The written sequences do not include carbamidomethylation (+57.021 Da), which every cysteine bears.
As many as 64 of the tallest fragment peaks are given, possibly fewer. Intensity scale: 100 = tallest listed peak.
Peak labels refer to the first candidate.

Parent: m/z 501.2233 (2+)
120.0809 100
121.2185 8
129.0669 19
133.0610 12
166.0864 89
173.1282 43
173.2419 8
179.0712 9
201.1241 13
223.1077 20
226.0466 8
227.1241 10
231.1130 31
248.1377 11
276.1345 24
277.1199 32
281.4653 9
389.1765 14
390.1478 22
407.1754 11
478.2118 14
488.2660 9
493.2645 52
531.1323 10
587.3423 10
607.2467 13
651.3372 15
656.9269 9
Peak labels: 120.0809: immonium F; 166.0864: y1; 248.1377: a2; 276.1345: b2; 277.1199: y2-NH3; 390.1478: b3-NH3; 407.1754: b3; 478.2118: b4
Proposed peptide: QFMAETQF
ID confidence: 0.99
Alternatives: -
Theoretical neutral mass: 1000.4324 Da
Mass error: -0.4 ppm
From protein: Caprin-1 (CAPRIN1, Q14444)
Location: 298-305
Organism: Homo sapiens
Cleavage: one end was not made by the enzyme
Residues whose order the peaks leave open: Q1-F2, E5-Q7

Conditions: Organism(s): Homo sapiens. Recorded for this sample: strain: HEK293T; material: cell lysate immunoprecipitate; genotype: overexpression of tagged ZMYND8, ubiquitin and SPOP. The peptides result from digestion with trypsin. Recorded on LTQ Orbitrap Elite. Peaks come from MaxQuant's processed lists, in which most multiply charged fragments are given as 1+.